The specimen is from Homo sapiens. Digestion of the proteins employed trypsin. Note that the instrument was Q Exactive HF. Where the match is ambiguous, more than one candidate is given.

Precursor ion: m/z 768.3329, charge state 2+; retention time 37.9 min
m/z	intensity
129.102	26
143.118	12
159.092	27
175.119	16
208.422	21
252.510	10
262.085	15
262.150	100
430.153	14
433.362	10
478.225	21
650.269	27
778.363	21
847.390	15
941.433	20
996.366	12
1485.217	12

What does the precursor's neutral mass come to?
1534.651 Da, where the mass equals 2 times (m/z − 1.00728).

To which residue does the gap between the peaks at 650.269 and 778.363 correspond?
The gap equals 128.094 and corresponds to lysine (K), which has a residue mass of 128.095.

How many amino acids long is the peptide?
It contains 12 residues.

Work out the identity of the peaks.
175.119 y1, 262.150 y2, 478.225 y4, 650.269 y6, 778.363 y7, 941.433 y8, 262.085 b2, 430.153 b3-H2O, 159.092 W immonium

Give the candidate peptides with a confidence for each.
C(cam)TWFYKGDTDSR
Match probability: 0.99

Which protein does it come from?
SEC23-interacting protein (SEC23IP, Q9Y6Y8), residues 343 to 354.

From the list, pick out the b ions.
b2.

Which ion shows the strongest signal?
Ion y2 is the peak at m/z 262.150: the last 2 residues (SR), charge 1+.